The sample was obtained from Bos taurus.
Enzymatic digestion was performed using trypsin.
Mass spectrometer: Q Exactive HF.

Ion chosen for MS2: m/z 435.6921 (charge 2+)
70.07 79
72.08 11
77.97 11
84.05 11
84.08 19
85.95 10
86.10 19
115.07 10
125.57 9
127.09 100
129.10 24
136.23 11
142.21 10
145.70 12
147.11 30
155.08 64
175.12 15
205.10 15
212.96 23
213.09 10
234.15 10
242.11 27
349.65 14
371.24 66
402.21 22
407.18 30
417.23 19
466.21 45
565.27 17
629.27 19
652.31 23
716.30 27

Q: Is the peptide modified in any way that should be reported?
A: Yes. What should be reported: oxidation on M6.

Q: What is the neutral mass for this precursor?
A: Applying (m/z − 1.00728) × 2 yields 869.370 Da.

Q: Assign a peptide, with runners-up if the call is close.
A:
1. GPSYGM(ox)SR, near certain, 99%

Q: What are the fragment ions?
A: 175.12 [y1 +R], 466.21 [y4 +GM(ox)S], 629.27 [y5 +Y], 716.30 [y6 +S], 407.18 [y7++ +P], 155.08 [b2 +GP], 242.11 [b3 +S], 402.21 [y4-CH4SO], 565.27 [y5-CH4SO], 652.31 [y6-CH4SO], 349.65 [y6-H2O++], 127.09 [a2], 70.07 [immonium P]

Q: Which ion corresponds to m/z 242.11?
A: m/z 242.11 = b3; the first 3 residues (GPS), charge 1+.

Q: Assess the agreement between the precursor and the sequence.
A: From the calculated m/z, 435.6924, an error of -0.6 ppm follows.

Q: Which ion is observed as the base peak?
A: m/z 127.09 corresponds to a2, i.e. the first 2 residues (GP), charge 1+, minus CO.